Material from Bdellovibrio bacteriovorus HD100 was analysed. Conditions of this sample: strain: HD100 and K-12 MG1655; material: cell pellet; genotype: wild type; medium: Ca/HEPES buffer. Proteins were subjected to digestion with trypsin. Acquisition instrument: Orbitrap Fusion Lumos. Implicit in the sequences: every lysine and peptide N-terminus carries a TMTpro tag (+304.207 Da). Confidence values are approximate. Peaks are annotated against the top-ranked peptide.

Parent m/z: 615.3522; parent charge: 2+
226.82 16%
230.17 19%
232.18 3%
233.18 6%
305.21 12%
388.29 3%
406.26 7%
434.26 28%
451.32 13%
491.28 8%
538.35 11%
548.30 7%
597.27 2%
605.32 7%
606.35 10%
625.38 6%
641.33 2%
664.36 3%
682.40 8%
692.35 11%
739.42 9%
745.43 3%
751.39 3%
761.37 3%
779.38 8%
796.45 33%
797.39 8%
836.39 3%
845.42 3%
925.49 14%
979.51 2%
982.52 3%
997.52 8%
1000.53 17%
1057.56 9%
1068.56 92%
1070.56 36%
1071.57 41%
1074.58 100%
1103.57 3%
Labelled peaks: 451.32 (y1 +K), 538.35 (y2 +S), 625.38 (y3 +S), 682.40 (y4 +G), 739.42 (y5 +G), 796.45 (y6 +G), 434.26 (b1 +E), 491.28 (b2 +G), 548.30 (b3 +G), 605.32 (b4 +G), 692.35 (b5 +S), 779.38 (b6 +S), 761.37 (b6-H2O), 406.26 (a1), 664.36 (a5), 751.39 (a6), 606.35 (p-H2O++), 305.21 (intact tag)
Match: EGGGSSK
Probability correct: 0.99
Elemental formula: C39[13C]14H90N10[15N]4O18; Explained intensity: 32%; Cleavages seen: 6 of 6; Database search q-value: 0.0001; Protein: Type II secretion system protein J (Bd1588, Q6MMN8); Residues: 172-178; Organism: Bdellovibrio bacteriovorus; Neutral mass: 1228.690 Da; Stretches of unproven order: none